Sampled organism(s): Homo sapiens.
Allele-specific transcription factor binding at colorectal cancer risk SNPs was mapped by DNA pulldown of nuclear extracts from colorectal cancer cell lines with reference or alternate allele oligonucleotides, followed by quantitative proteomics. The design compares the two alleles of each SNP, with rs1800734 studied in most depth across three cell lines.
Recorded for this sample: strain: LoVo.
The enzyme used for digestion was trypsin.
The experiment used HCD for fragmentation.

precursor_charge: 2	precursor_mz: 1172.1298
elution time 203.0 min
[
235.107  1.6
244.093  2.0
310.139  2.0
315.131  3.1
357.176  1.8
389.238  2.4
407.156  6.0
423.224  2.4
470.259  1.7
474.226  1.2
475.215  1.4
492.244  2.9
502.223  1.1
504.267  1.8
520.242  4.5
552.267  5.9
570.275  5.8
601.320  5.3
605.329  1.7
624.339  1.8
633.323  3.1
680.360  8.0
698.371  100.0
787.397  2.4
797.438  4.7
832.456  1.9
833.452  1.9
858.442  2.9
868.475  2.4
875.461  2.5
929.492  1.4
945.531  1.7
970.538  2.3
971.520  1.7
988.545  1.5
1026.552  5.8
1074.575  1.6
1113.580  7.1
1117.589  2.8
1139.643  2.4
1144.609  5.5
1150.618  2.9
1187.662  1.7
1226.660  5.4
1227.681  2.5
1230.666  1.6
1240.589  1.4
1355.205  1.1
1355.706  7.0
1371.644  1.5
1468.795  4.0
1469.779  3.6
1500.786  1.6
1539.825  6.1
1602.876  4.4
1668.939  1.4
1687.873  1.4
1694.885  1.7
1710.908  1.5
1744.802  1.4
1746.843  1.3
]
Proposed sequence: YAGDIIK[Carbamyl]ALELSGTAVPPDLEK (high)
Modified residues: carbamylation on K7 | Calculated mass: 2342.2369 Da | Precursor error: +3.5 ppm | Share of listed intensity explained: 78% | Bonds covered: 16 of 21 | Taxon: Homo sapiens | Observed mass: 2342.245 Da | Stretches of unproven order: Y1-A2, G3-D4, G13-T14, L20-K22
Annotation:
m/z 235.11: b2
m/z 244.09: internal AGD
m/z 310.14: internal PPD
m/z 357.18: internal AGDI
m/z 389.24: y3
m/z 407.16: b4
m/z 423.22: internal PPDL
m/z 492.24: a5
m/z 502.22: b5-H2O
m/z 504.27: y4
m/z 520.24: b5
m/z 552.27: internal PPDLE
m/z 601.32: y5
m/z 605.33: a6
m/z 633.32: b6
m/z 680.36: y6-H2O
m/z 698.37: y6
m/z 787.40: b7-NH3
m/z 797.44: y7
m/z 858.44: b8-NH3
m/z 868.48: y8
m/z 875.46: b8
m/z 970.54: b9-H2O
m/z 971.52: b9-NH3
m/z 988.55: b9
m/z 1026.55: y10
m/z 1113.58: y11
m/z 1117.59: b10
m/z 1226.66: y12
m/z 1230.67: b11
m/z 1355.71: y13
m/z 1468.80: y14
m/z 1539.83: y15
m/z 1710.91: y16